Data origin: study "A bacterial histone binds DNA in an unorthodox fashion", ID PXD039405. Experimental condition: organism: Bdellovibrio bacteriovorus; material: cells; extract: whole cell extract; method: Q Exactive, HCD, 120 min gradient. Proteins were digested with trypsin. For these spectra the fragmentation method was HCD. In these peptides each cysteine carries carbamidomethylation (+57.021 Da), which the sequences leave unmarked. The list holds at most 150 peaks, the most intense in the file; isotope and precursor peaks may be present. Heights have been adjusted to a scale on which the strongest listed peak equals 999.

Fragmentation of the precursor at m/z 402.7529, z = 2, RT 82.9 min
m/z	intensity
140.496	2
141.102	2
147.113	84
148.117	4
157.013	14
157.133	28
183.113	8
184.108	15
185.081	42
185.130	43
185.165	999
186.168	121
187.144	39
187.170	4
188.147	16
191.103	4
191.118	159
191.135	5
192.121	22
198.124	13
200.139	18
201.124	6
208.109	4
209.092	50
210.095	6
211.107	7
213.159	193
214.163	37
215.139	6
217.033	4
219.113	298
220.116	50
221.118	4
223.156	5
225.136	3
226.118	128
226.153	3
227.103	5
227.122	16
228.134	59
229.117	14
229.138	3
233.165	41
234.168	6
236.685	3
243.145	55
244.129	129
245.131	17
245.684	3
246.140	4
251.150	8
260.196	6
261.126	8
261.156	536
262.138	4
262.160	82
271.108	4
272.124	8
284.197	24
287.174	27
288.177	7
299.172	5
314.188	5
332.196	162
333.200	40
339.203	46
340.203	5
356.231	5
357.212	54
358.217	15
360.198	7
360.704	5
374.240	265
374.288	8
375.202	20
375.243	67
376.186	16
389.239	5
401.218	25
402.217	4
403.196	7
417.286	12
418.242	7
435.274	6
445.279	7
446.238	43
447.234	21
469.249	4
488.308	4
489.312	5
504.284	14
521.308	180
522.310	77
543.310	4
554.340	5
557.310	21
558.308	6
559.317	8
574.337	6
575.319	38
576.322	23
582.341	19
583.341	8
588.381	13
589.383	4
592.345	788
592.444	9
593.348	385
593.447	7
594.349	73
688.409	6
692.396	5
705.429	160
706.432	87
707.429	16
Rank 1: VIAFLNK
How sure: very strong, 99%
Modified residues: none
Elemental formula: C39H65N9O9
Mass error: +0.9 ppm
Intensity explained: 87%
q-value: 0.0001
Protein match: Trigger factor (tig, Q6MH01)
Taxon: Bdellovibrio bacteriovorus
Residues whose order the peaks leave open: none
Matched peaks: 147.113 (y1), 148.117 (y1 iso1), 157.133 (internal IA-28), 185.130 (internal IA), 185.165 (a2), 186.168 (a2 iso1), 187.170 (a2 iso2), 191.118 (internal AF-28), 192.121 (internal AF-28 iso1), 200.139 (internal LN-28), 213.159 (b2), 214.163 (b2 iso1), 219.113 (internal AF), 220.116 (internal AF iso1), 221.118 (internal AF iso2), 228.134 (internal LN), 229.138 (internal LN iso1), 243.145 (y2-18), 244.129 (y2-17), 245.131 (y2-17 iso1), 261.156 (y2), 262.160 (y2 iso1), 284.197 (b3), 332.196 (internal IAF), 333.200 (internal IAF iso1), 356.231 (y3-18), 357.212 (y3-17), 358.217 (y3-17 iso1), 374.240 (y3), 375.202 (internal FLN), 375.243 (y3 iso1), 445.279 (internal IAFL), 446.238 (internal AFLN), 504.284 (y4-17), 521.308 (y4), 522.310 (y4 iso1), 575.319 (y5-17), 576.322 (y5-17 iso1), 592.345 (y5), 593.348 (y5 iso1), 594.349 (y5 iso2), 688.409 (y6-17), 705.429 (y6), 706.432 (y6 iso1), 707.429 (y6 iso2)
Probably co-isolated: HLALFHVELK, charge 3, m/z 402.91; its peaks: 251.150 (b2), 260.196 (y2), 389.239 (y3), 435.274 (b4), 488.308 (y4), 582.341 (b5)